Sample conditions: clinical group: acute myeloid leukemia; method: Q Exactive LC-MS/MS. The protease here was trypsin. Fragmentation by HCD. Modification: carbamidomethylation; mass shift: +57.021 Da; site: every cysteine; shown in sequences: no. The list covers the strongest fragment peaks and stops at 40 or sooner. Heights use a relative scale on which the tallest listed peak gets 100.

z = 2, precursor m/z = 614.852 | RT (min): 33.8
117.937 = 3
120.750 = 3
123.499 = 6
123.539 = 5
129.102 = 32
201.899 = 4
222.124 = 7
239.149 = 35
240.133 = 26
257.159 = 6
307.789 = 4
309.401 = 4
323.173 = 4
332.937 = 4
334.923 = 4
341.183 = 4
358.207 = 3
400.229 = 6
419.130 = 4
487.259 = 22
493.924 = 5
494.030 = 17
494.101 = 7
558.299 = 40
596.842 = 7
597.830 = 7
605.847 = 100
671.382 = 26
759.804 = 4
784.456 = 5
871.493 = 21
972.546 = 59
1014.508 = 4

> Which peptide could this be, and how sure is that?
{"QKTSLLASGAPR": "99%"}

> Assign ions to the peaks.
400.23 is y4+; 487.26 is y5+; 558.30 is y6+; 671.38 is y7+; 784.46 is y8+; 871.49 is y9+; 972.55 is y10+; 257.16 is b2+; 358.21 is b3+; 239.15 is b2-H2O+; 240.13 is b2-NH3+; 341.18 is b3-NH3+; 605.85 is prec-H2O++